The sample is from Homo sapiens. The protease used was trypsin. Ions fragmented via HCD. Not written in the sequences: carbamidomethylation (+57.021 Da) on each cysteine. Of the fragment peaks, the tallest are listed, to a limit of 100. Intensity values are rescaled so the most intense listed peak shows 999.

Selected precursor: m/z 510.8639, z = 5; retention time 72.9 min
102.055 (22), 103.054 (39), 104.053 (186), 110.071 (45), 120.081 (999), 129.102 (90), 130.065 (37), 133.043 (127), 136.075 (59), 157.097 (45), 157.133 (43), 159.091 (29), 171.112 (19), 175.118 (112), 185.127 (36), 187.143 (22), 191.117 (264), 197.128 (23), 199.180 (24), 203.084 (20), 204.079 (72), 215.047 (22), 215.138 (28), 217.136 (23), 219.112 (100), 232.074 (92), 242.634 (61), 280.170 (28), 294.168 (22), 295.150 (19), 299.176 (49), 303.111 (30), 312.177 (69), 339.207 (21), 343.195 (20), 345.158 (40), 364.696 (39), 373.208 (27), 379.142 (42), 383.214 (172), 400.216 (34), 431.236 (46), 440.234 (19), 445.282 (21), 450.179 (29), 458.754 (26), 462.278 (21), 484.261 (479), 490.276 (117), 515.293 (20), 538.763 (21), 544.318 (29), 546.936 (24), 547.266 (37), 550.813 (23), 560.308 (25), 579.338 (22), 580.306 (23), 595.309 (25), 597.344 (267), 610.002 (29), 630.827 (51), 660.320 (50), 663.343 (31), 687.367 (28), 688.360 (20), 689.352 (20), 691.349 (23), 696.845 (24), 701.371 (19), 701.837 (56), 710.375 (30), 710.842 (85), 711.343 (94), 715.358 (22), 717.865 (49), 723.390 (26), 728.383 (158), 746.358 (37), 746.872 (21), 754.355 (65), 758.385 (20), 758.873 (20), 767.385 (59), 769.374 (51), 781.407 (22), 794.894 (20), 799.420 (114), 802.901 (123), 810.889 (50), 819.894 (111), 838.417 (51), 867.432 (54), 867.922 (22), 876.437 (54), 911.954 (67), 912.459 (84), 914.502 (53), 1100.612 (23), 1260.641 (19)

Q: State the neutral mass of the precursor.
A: The neutral mass is 2549.283 Da, from (m/z − 1.00728) × 5.

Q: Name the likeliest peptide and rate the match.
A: FACAICPHRPVLDTLAMLTAHR [0.99]

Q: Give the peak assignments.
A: 175.118: y1+, 312.177: y2+, 383.214: y3+, 484.261: y4+, 242.634: y4++, 597.344: y5+, 299.176: y5++, 728.383: y6+, 364.696: y6++, 799.420: y7+, 400.216: y7++, 914.502: y16++, 610.002: y16+++, 663.343: y17+++, 219.112: b2+, 379.142: b3+, 450.179: b4+, 769.374: b13++, 819.894: b14++, 546.936: b14+++, 876.437: b15++, 911.954: b16++, 294.168: y2-H2O+, 295.150: y2-NH3+, 579.338: y5-H2O+, 710.375: y6-H2O+, 781.407: y7-H2O+, 810.889: b14-H2O++, 867.432: b15-H2O++, 867.922: b15-NH3++, 191.117: a2+, 157.133: internal AI-CO, 185.127: internal AI, 187.143: internal TL-CO, 197.128: internal PV, 203.084: internal AM, 204.079: internal AC-CO, 215.138: internal TL, 232.074: internal AC, 303.111: internal ACA, 345.158: internal CAI, 104.053: imm. M, 110.071: imm. H, 120.081: imm. F, 133.043: imm. C(cam), 547.266: b14+++ 13C, 912.459: b16++ 13C

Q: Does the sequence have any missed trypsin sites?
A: No.

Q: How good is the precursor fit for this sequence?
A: With a calculated m/z of 510.8636, the error comes to +0.5 ppm.

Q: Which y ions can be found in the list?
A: y1, y2, y3, y4, y5, y6, y7, y16 and y17.